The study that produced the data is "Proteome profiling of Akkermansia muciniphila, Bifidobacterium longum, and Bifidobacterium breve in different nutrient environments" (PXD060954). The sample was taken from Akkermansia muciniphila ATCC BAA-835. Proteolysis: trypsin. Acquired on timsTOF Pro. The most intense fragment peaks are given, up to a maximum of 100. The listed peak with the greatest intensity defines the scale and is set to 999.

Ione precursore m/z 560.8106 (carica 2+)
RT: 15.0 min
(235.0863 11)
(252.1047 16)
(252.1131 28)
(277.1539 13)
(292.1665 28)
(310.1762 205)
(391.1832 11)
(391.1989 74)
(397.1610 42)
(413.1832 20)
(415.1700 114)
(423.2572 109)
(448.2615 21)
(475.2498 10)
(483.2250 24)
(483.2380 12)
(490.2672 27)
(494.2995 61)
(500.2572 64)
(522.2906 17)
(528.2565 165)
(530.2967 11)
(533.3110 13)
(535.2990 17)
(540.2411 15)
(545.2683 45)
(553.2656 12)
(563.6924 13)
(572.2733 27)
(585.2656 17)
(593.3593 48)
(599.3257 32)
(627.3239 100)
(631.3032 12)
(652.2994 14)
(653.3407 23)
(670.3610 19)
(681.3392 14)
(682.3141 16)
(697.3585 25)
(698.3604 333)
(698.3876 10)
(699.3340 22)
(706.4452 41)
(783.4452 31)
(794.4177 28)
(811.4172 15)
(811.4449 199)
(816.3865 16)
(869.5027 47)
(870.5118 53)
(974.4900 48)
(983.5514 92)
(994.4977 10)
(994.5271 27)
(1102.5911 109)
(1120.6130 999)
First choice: HNYIVALYK
Conf.: confident, 99%
PTMs: none
Elemental formula: C54H81N13O13
Precursor mass error: -0.9 ppm
Bonds covered: 8 of 8
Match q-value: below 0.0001
From protein: DNA mismatch repair protein MutS (mutS, B2UMX9)
Order taken from the database: none
Fragment ions: 235.0863 [b2-17]; 252.1131 [b2]; 277.1539 [YI internal]; 292.1665 [y2-18]; 310.1762 [y2]; 391.1989 [NYI internal]; 397.1610 [b3-18]; 415.1700 [b3]; 423.2572 [y3]; 490.2672 [NYIV internal]; 494.2995 [y4]; 500.2572 [a4]; 528.2565 [b4]; 593.3593 [y5]; 599.3257 [a5]; 627.3239 [b5]; 670.3610 [a6]; 681.3392 [b6-17]; 698.3604 [b6]; 706.4452 [y6]; 783.4452 [a7]; 794.4177 [b7-17]; 811.4449 [b7]; 869.5027 [y7]; 974.4900 [b8]; 983.5514 [y8]; 1120.6130 [precursor]